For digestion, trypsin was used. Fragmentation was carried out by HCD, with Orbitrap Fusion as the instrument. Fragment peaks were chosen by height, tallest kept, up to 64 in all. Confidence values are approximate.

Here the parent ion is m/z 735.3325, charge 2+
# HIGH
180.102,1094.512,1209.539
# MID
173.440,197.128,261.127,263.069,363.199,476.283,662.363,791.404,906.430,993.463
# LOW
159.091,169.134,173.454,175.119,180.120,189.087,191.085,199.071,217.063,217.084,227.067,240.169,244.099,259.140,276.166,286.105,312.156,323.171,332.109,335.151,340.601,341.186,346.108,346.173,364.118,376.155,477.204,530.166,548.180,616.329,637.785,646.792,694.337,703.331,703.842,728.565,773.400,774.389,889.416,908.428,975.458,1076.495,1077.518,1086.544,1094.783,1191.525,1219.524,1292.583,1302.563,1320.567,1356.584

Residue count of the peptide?
Residues: 12.

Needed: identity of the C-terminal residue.
Arginine, written R.

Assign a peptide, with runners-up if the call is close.
IM[+15.9949]DTSDEWISTR (0.99)

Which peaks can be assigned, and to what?
y_10 1209.539 | y_9 1094.512 | y_8 993.463 | y_3 363.199 | y_6 791.404 | y_5 662.363 | int. M[+15.9949]D 263.069 | y_4 476.283 | b_2 261.127 | y_7 906.430 | b_2-CH4SO 197.128 | y_10-H2O 1191.525 | y_11-CH4SO 1292.583 | b_3 376.155 | y_1 175.119 | precursor-CH4SO 2+ 703.331 | int. DT-H2O 199.071 | y_9-H2O 1076.495 | int. M[+15.9949]DT 364.118 | b_3-CH4SO 312.156 | y_2 276.166 | y_3-NH3 346.173 | y_11 1356.584 | y_6-H2O 773.400 | int. TS 189.087 | int. DT 217.084 | b_4 477.204 | imm(W) 159.091 | y_8-H2O 975.458 | int. SDE 332.109 | int. M[+15.9949]DT-H2O 346.108 | y_2-NH3 259.140

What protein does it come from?
Beta-ketoacyl-[acyl-carrier-protein] synthase III (fabH, Q18B40), residues 27 to 38.

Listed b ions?
b2, b3 and b4.